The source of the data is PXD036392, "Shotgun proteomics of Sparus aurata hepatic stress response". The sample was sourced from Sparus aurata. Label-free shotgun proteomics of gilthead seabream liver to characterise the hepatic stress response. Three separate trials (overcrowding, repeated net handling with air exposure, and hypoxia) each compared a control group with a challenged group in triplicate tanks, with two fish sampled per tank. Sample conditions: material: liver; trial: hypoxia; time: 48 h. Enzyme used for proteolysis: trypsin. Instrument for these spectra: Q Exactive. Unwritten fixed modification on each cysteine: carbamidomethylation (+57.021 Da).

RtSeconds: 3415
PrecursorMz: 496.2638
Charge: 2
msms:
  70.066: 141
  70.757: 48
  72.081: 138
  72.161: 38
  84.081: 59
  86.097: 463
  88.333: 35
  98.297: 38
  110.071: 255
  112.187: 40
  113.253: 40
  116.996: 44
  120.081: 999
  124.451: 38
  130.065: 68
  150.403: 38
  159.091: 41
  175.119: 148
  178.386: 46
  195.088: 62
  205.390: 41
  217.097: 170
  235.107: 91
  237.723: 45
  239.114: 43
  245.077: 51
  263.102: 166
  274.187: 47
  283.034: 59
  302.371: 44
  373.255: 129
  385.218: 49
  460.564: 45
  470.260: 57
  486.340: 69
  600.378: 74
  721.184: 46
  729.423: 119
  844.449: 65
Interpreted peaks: 120.08 is immonium F, 86.10 is immonium L/I, 263.10 is b2, 175.12 is y1, 72.08 is immonium V, 373.26 is y3, 729.42 is y6, 235.11 is a2, 600.38 is y5, 486.34 is y4, 844.45 is y7, 245.08 is internal DE, 274.19 is y2
First choice: FDENIVVR (0.99)
Elemental formula: C44H70N12O14 | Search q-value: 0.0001 | Taxon: Sparus aurata | Observed mass: 990.513 Da | Order taken from the database: none